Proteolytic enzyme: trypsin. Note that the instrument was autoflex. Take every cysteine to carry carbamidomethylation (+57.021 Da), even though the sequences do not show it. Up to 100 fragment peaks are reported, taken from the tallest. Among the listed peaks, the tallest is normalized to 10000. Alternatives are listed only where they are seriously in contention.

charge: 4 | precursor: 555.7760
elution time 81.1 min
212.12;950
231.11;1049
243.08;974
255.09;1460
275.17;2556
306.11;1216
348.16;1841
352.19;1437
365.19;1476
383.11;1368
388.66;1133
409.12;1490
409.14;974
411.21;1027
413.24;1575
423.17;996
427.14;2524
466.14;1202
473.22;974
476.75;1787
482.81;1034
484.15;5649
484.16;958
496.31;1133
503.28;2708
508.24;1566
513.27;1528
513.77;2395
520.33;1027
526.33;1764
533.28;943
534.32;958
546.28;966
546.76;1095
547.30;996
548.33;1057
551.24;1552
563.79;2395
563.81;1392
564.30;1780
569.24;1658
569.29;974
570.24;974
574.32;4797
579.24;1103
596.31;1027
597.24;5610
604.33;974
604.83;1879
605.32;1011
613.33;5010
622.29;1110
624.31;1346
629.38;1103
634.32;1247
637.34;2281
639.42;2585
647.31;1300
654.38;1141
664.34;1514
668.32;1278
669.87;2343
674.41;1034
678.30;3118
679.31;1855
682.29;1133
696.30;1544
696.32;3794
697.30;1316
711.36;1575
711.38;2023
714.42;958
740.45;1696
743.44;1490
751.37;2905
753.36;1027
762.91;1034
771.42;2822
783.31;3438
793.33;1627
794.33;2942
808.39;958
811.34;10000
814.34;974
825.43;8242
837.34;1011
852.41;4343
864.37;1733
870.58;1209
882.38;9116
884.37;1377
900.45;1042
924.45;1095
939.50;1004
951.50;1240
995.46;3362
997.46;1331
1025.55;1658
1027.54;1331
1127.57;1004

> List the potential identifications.
ECHGLVDALVTSINHALDAGK (99%)

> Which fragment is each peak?
275.17  y3
409.12  b3-H2O
427.14  b3
484.16  b4
503.28  y5
513.27  y10(2+)
563.79  y11(2+)
574.32  y6
579.24  b5-H2O
597.24  b5
604.33  y12-H2O(2+)
604.83  y12-NH3(2+)
613.33  y12(2+)
669.87  y13(2+)
678.30  b6-H2O
696.30  b6
711.38  y7
762.91  y15(2+)
793.33  b7-H2O
808.39  y8-NH3
811.34  b7
825.43  y8
864.37  b8-H2O
882.38  b8
995.46  b9
1025.55  y10

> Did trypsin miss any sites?
No site was missed.

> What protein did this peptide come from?
Plakophilin-3 (PKP3, Q9Y446), residues 498 to 518.

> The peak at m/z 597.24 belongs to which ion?
The peak at m/z 597.24 is b5: the first 5 residues (ECHGL), charge 1+.